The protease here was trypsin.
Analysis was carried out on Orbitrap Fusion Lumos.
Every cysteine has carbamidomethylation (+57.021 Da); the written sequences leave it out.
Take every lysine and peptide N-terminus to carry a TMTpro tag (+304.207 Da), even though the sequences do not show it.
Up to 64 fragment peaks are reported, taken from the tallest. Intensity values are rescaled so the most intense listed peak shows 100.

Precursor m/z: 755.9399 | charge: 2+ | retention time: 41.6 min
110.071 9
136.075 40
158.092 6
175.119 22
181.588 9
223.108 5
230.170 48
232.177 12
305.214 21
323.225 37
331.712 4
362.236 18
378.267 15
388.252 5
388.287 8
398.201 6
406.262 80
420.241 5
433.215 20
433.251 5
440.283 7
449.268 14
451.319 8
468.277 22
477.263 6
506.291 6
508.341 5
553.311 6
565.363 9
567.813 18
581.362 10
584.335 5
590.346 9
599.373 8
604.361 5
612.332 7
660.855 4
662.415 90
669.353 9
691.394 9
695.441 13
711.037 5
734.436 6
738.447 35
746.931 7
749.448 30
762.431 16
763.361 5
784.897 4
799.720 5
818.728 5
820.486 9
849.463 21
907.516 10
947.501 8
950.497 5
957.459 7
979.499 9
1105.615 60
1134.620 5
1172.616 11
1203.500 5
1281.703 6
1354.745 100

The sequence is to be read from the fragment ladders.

Precursor (2+) at m/z 755.9399: neutral mass 1509.865 Da.

y-ion series, C-terminus onward, starting at 19.018 (water plus a proton):
y1 451.319: +432.301 = K(+304.21)
y2 508.341: +57.022 = G
y3 565.363: +57.022 = G
y4 662.415: +97.052 = P
y5 749.448: +87.033 = S
y6 820.486: +71.038 = A
y7 907.516: +87.030 = S
y9 1105.615: +198.099 = possibly P + T (order not shown)
Delta mass, final y ion to intact peptide (MH+): 405.26 = T with the terminal +304.21

The b ladder begins at 1.007 (a proton) and is read from the N-terminus:
b1 406.262: +405.255 = T with the terminal +304.21
b3 604.361: +198.099 = possibly P + T (order not shown)
b4 691.394: +87.033 = S
b5 762.431: +71.037 = A
b6 849.463: +87.032 = S

From these steps alone: T{198.099}SASPGGK.

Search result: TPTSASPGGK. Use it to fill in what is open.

198.099 Da is PT, whose residues add up to 198.100.
Whole peptide: calculated 1509.865 Da, measured 1509.865.

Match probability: 99%
What each peak is: 305.214 whole tag, 378.267 a1, 406.262 b1, 451.319 y1, 508.341 y2, 553.311 y9(2+), 565.363 y3, 604.361 b3, 662.415 y4, 691.394 b4, 734.436 a5, 746.931 prec-H2O(2+), 749.448 y5, 762.431 b5, 820.486 y6, 849.463 b6, 907.516 y7, 1105.615 y9